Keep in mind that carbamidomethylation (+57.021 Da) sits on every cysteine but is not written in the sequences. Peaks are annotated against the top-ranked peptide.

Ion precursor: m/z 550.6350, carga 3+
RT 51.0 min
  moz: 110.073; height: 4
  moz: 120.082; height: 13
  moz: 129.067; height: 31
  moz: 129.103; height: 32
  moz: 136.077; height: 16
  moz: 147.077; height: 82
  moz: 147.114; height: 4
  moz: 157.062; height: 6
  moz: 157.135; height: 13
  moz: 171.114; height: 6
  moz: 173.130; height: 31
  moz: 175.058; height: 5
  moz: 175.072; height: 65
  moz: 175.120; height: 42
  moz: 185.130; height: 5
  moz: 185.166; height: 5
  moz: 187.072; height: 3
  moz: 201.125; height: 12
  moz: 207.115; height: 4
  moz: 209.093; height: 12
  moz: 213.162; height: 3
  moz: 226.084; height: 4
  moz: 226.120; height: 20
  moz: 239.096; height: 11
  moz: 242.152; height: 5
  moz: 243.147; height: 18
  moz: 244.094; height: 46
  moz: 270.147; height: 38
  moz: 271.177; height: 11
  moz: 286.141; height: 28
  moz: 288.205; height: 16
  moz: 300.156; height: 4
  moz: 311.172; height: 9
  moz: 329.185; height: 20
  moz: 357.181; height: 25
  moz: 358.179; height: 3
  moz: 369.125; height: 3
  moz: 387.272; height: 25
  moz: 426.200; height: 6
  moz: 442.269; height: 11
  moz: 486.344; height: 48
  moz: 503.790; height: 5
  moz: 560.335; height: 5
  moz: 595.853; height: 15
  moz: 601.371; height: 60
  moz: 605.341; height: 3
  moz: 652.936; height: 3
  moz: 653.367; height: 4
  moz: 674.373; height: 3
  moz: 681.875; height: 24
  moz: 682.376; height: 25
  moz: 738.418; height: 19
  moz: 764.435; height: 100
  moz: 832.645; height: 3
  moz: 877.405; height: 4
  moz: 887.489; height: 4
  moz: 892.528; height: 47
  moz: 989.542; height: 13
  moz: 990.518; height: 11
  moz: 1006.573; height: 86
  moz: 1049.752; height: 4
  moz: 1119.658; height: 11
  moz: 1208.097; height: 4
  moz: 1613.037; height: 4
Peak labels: 136.077 is Imm-Y; 147.077 is a2; 157.062 is b2-H2O; 157.135 is AI-CO internal; 171.114 is LG internal; 173.130 is SL-CO internal; 175.072 is b2; 175.120 is y1; 185.130 is AI internal; 185.166 is VI-CO internal; 187.072 is DA internal; 201.125 is SL internal; 213.162 is VI internal; 243.147 is NK internal; 244.094 is GDA internal; 270.147 is b3-H2O; 271.177 is y2-NH3; 286.141 is LGD internal; 288.205 is y2; 300.156 is DAI internal; 357.181 is LGDA internal; 387.272 is y3; 486.344 is y4; 503.790 is y8^2; 560.335 is y9^2; 595.853 is y10^2; 601.371 is y5; 653.367 is y11^2; 681.875 is y12^2; 682.376 is y12^2 isotope; 738.418 is y13^2; 764.435 is y6; 892.528 is y7; 989.542 is y8-NH3; 1006.573 is y8; 1119.658 is y9
Candidate peptides:
- SSLGDAINKYDVVIR [0.99]
Modifications: none
Source protein: CMP-N-acetylneuraminate-beta-galactosamide-alpha-2,3-sialyltransferase 4 (ST3GAL4, Q11206)
Position in protein: 132-146
Species: Homo sapiens
Order not shown by the fragments: none

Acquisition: Derived from Homo sapiens. Fragmentation used: HCD.